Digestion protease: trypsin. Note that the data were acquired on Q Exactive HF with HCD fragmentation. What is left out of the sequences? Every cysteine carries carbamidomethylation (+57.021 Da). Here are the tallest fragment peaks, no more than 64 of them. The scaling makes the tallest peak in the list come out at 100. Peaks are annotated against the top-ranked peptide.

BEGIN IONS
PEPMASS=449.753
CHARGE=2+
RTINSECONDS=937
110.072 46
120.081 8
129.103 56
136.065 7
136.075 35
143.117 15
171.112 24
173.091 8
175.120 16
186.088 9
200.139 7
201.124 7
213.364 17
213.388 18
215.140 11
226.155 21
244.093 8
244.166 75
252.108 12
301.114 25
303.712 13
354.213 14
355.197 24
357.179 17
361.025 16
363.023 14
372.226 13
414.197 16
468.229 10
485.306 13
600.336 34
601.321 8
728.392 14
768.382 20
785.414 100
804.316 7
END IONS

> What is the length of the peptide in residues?
8 residues in total.

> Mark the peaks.
129.10 -> y1-H2O | 143.12 -> a2 | 171.11 -> b2 | 186.09 -> GQ internal | 226.16 -> y2-H2O | 244.09 -> QD internal | 244.17 -> y2 | 301.11 -> GQD internal | 354.21 -> y3-H2O | 355.20 -> y3-NH3 | 357.18 -> QDI internal | 372.23 -> y3 | 414.20 -> b4 | 485.31 -> y4 | 600.34 -> y5 | 728.39 -> y6 | 768.38 -> y7-NH3 | 785.41 -> y7

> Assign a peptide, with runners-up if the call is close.
IGQDIQPK [99%]

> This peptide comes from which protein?
Large ribosomal subunit protein eL8 (RPL7A, P62424), residues 41 to 48.

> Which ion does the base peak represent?
m/z 785.414 is y7: the last 7 residues (GQDIQPK), charge 1+.